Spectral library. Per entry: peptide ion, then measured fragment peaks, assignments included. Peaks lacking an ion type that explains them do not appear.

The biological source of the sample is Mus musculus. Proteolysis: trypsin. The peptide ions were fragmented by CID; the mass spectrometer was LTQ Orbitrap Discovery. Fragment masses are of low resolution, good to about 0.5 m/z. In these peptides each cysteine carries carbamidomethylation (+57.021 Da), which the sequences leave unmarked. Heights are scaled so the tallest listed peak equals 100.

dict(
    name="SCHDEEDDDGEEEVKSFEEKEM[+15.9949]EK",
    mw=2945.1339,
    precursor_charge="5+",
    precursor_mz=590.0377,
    mass_to_charge=[379.8, 405.5, 437.2, 494.7, 500.2, 552.4, 553.6, 615.6, 629.2, 654.0, 692.2, 730.7, 758.3, 765.0, 980.0],
    height=[12, 9, 13, 10, 6, 9, 15, 61, 9, 74, 78, 100, 10, 8, 5],
    ann=["b6 2+", "y6 2+", "b7 2+", "b8 2+", "b4", "y4 or b9 2+", "y13 3+", "y15 3+", "b5", "y16 3+", "y17 3+", "y18 3+", "b6", "y12 2+", "y16 2+"]
)
Estimated confidence: 99%

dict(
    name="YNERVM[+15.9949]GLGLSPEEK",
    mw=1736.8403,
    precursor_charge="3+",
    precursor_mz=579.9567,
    mass_to_charge=[276.2, 405.2, 433.6, 490.2, 502.4, 519.0, 539.0, 589.3, 618.8, 662.2, 666.4, 702.3, 731.2, 759.4, 760.3, 788.2, 866.4, 929.4],
    height=[9, 12, 10, 43, 21, 11, 11, 29, 19, 17, 11, 21, 95, 100, 41, 39, 16, 12],
    ann=["y2", "y3", "b7 2+", "b8 2+", "y4", "b9 2+", "y10 2+", "y5", "b11 2+", "b5", "y12 2+", "y6", "y13 2+", "y7", "y7 isotope", "y14 2+", "b7", "y9"]
)
Estimated confidence: 99%

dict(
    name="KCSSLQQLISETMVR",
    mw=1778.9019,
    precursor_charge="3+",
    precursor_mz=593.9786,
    mass_to_charge=[274.1, 405.3, 416.5, 464.4, 473.2, 474.8, 506.3, 529.8, 559.2, 564.3, 628.9, 635.4, 637.7, 688.3, 704.4, 722.3, 723.1, 744.8, 753.7, 794.4, 817.4, 832.3, 835.5, 945.4],
    height=[11, 13, 16, 10, 52, 10, 26, 63, 11, 25, 8, 34, 13, 35, 25, 100, 10, 28, 38, 6, 31, 28, 42, 22],
    ann=["y2", "y3", "b7 2+", "b8-H2O 2+", "b8 2+", "y8 2+", "y4", "b9 2+", "b5-NH3", "b10-H2O 2+", "b11-H2O 2+", "y5", "b11 2+", "b12 2+", "b6", "y6", "y6 isotope", "b13-H2O 2+", "b13 2+", "b14-H2O 2+", "y14-H2O 2+ or y7-H2O", "b7", "y7", "b8"]
)
Estimated confidence: 99%

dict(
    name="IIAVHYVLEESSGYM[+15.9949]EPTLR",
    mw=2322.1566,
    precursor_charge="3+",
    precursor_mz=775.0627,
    mass_to_charge=[486.4, 534.4, 569.8, 584.3, 615.6, 628.3, 643.4, 700.1, 854.9, 919.4, 925.6, 968.2, 1038.7, 1069.4, 1167.5],
    height=[100, 29, 22, 44, 64, 39, 26, 27, 29, 49, 68, 61, 46, 35, 68],
    ann=["y4", "b5", "y10-H2O 2+", "b10 2+", "y5", "b11 2+", "y11 2+ or y16 3+", "b13 2+ or y18 3+", "b15 2+", "b16 2+", "y7", "b17 2+", "b9", "y9", "b10"]
)
Estimated confidence: 99%

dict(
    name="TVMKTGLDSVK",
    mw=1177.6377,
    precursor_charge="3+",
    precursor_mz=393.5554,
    mass_to_charge=[129.1, 173.1, 467.2, 490.0, 539.5, 719.4, 720.4],
    height=[2, 12, 6, 100, 5, 5, 1],
    ann=["y1-H2O", "a2", "b9 2+", "y9 2+", "y10 2+", "y7", "y7 isotope"]
)
Estimated confidence: 99%